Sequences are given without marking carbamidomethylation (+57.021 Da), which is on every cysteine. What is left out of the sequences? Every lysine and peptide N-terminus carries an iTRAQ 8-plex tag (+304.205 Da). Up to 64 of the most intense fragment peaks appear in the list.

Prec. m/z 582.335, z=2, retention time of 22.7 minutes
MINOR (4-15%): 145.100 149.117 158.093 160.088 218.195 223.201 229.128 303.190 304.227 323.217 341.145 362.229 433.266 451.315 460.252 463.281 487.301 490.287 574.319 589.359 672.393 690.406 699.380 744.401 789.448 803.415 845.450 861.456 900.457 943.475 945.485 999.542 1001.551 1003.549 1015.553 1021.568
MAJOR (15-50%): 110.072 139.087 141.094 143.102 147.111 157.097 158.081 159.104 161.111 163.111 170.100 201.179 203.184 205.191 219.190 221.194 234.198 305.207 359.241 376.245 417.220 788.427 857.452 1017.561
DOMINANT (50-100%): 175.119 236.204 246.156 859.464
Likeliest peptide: ANVTVEAR, probability 0.99
PTMs: only the fixed ones
Elemental formula: C42[13C]7H86N15[15N]O16
Monoisotopic mass: 1162.6613 Da
Share of listed intensity explained: 21%
Bonds covered: 6 of 7
Precursor neutral mass: 1162.655 Da
Order taken from the database: V5-E6
Annotated peaks: 175.12: y1; 246.16: y2; 788.43: y7; 376.25: b1; 490.29: b2; 589.36: b3; 690.41: b4; 158.09: y1-NH3; 229.13: y2-NH3; 672.39: b4-H2O

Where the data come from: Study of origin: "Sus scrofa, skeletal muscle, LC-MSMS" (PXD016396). Material from Sus scrofa domesticus was analysed. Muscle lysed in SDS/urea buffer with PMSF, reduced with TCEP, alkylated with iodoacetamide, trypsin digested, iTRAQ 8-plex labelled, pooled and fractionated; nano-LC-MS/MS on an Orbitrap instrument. Recorded for this sample: run type: fraction series; strain: Duroc x Landrace x Large White crossbred; material: longissimus dorsi skeletal muscle; multiplexed diets: control (1.31% lysine), lysine deficiency (0.83% lysine), lysine rescue, pooled reference; fraction: 10. Protease: trypsin. How were the spectra acquired? On Orbitrap Fusion, using HCD.